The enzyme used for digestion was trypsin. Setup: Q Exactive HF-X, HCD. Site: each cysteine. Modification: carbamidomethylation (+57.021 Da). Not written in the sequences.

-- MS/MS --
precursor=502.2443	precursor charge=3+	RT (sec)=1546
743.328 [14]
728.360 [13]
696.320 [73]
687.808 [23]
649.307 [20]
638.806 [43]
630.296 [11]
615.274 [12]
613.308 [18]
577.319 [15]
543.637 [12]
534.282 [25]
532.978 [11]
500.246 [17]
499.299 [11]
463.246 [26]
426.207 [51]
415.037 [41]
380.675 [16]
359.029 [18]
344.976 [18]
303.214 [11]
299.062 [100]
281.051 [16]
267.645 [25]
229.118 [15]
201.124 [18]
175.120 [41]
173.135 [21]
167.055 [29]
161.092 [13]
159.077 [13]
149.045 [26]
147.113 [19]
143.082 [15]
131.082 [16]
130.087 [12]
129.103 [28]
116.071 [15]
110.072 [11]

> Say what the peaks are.
175.12 = y1; 303.21 = y2; 463.25 = y3; 534.28 = y4; 267.65 = y4 2+; 649.31 = y5; 638.81 = y10 2+; 426.21 = y10 3+; 696.32 = y11 2+; 229.12 = b2; 728.36 = b6; 380.68 = y6-NH3 2+; 630.30 = y10-NH3 2+; 687.81 = y11-NH3 2+; 201.12 = a2; 500.25 = int DLRD

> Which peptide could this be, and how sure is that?
LDLRDDQDACKR - very strong, 99%